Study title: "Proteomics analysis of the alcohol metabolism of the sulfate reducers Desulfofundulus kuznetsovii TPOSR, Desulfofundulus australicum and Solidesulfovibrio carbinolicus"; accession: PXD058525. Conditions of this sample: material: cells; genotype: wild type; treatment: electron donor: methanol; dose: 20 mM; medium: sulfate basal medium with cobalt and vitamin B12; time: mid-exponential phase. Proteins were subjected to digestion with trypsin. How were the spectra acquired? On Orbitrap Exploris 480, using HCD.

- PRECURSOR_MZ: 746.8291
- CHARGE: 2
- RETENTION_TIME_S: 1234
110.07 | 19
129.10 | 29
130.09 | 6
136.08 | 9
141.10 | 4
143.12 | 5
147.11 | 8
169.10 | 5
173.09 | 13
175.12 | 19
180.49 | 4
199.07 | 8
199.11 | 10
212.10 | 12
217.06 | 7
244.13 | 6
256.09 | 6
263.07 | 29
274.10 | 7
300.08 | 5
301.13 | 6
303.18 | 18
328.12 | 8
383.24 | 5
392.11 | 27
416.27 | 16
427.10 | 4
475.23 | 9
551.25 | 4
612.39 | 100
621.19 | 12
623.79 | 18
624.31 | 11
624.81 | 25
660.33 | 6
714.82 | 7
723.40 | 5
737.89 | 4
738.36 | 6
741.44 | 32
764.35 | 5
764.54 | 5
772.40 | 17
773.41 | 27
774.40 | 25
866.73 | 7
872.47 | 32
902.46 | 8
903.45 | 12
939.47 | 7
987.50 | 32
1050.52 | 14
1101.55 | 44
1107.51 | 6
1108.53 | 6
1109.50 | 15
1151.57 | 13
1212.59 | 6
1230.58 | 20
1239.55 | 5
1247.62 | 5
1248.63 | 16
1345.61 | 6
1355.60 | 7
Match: M(ox)DENDMEPVIQR
Reliability: 99%
Modified residues: oxidation on M1
Calculated mass: 1491.6334 Da
Precursor error: +6.9 ppm
Backbone bonds with an ion: 10 of 11
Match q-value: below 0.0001
Protein: Phage repressor protein (C3Y92_11350, A0A4P6HKM5)
Protein positions: 147-158
Fragment ions: 175.12 (y1) | 199.07 (b2-64) | 263.07 (b2) | 303.18 (y2) | 328.12 (b3-64) | 392.11 (b3) | 416.27 (y3) | 612.39 (y5) | 621.19 (b5) | 741.44 (y6) | 872.47 (y7) | 987.50 (y8) | 1101.55 (y9) | 1212.59 (y10-18) | 1230.58 (y10) | 1345.61 (y11)